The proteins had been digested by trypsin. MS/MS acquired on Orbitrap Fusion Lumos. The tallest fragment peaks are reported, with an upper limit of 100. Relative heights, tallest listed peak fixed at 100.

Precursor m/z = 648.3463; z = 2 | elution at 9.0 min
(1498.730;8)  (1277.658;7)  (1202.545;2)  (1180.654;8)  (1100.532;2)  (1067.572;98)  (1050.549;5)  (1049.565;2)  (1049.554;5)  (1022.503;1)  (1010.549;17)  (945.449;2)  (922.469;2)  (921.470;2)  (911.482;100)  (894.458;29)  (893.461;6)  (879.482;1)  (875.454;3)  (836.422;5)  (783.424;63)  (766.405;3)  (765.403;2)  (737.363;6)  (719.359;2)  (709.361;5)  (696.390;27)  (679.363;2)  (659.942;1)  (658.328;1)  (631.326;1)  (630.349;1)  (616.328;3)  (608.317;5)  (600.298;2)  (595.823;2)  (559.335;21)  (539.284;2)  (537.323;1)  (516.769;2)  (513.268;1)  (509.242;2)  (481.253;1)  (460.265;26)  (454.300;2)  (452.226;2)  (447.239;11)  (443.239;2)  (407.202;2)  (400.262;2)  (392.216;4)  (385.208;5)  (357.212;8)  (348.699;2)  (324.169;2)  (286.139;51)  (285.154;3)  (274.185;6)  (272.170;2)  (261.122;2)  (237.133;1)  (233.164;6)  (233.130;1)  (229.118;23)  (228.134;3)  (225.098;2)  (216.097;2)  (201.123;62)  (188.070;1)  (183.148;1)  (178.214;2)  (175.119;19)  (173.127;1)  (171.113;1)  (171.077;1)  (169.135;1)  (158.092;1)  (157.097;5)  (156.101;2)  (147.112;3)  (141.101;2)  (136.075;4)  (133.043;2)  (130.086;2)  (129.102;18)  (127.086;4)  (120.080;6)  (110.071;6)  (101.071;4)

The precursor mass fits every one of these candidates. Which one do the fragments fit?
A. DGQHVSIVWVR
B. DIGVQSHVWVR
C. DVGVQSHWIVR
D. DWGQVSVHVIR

Option B, DIGVQSHVWVR. Matched b and y ion counts: 8 for A, 19 for B, 4 for C and 2 for D.

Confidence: 99%
Fragment ions: {"immonium Q": 101.071, "immonium H": 110.071, "int GV-CO": 129.102, "int GV": 157.097, "y1-NH3": 158.092, "int IG": 171.113, "y1": 175.119, "a2": 201.123, "int QS": 216.097, "int SH": 225.098, "int VQ": 228.134, "b2": 229.118, "int HV": 237.133, "y2": 274.185, "int GVQ": 285.154, "b3": 286.139, "y5++": 348.699, "a4": 357.212, "b4": 385.208, "y6++": 392.216, "y3-NH3": 443.239, "y7-H2O++": 447.239, "int VQSH": 452.226, "y3": 460.265, "b5": 513.268, "y4": 559.335, "b6": 600.298, "y5-NH3": 679.363, "y5": 696.390, "y6": 783.424, "b8": 836.422, "y7-NH3": 894.458, "y7": 911.482, "y8": 1010.549, "b9": 1022.503, "y9-H2O": 1049.565, "y9-NH3": 1050.549, "y9": 1067.572, "y10": 1180.654}